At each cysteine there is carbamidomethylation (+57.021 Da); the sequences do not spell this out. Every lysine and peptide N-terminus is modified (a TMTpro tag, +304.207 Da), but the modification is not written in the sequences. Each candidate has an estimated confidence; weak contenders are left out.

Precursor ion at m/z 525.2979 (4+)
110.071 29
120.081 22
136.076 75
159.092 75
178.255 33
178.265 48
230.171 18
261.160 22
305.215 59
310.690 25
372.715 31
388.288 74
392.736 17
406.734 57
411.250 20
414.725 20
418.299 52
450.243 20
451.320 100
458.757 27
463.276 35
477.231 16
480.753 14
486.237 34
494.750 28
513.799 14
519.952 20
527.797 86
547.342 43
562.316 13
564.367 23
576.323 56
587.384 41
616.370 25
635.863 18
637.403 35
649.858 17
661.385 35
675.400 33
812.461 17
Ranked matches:
#1 QELHLEPFYWK (prob. 0.99)
Modifications: only the fixed ones | Molecular formula: C89[13C]14H150N18[15N]4O24 | Error: +3.8 ppm | Share of listed intensity explained: 51% | Backbone bonds with an ion: 9 of 10 | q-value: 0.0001 | Stretches of unproven order: Q1-E2
Fragment matches:
451.320 y_1
637.403 y_2
562.316 b_2
675.400 b_3
812.461 b_4
406.734 b_4^2
463.276 b_5^2
527.797 b_6^2
576.323 b_7^2
649.858 b_8^2
310.690 y_2-17^2
110.071 imm(H)
120.081 imm(F)
136.076 imm(Y)
159.092 imm(W)
305.215 tag ion

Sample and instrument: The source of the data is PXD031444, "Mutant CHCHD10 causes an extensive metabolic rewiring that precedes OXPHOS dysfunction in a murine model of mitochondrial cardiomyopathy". Source species: Mus musculus. Experimental condition: material: heart. Protease: trypsin. MS instrument: Orbitrap Fusion Lumos | fragmentation: HCD.